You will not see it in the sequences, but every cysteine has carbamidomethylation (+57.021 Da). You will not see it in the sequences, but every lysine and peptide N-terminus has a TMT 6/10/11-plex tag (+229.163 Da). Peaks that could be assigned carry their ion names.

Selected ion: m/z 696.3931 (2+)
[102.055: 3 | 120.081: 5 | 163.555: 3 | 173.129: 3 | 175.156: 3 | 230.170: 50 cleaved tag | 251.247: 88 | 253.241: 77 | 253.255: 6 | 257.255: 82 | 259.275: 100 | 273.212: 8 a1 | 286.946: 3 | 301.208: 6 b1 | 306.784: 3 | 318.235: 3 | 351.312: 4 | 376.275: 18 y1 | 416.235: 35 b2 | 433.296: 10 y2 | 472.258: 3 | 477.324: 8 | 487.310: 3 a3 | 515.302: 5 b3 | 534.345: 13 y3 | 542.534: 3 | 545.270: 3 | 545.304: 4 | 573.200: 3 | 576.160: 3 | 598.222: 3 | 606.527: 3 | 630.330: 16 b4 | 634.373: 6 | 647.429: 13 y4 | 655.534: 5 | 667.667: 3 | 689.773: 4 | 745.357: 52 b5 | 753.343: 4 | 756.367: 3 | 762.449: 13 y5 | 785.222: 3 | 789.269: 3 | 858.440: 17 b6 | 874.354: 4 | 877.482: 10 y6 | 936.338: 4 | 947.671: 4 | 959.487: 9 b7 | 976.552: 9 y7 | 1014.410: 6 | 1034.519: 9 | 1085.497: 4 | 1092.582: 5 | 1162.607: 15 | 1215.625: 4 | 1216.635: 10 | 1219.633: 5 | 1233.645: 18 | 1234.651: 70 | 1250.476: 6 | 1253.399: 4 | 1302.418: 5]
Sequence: ADVDDLTGK
Probability correct: 99%
Close rivals: -
Modifications: only the fixed ones
Formula: C54[13C]8H104N12[15N]2O21
Theoretical neutral mass: 1390.7710 Da
Error: +0.5 ppm
Explained intensity: 32%
Bond coverage: 8 of 8
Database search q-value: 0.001
Source protein: Uncharacterized protein (MGAL_10B066915, A0A8B6GLU9)
Location: 66-74
Organism: Mytilus galloprovincialis
Order not fixed by the main ion series: none

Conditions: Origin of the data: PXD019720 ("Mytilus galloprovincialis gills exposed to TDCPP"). In terms of species, the sample is from Mytilus galloprovincialis. Experimental condition: run type: fraction series; material: gills; mixed conditions: control, solvent control (acetone) and TDCPP 10 µg/L at 7 and 28 days; extract: high pH reversed-phase peptide fraction; fraction: fraction 2. enzyme=trypsin. The experiment used LTQ Orbitrap Elite as its mass spectrometer.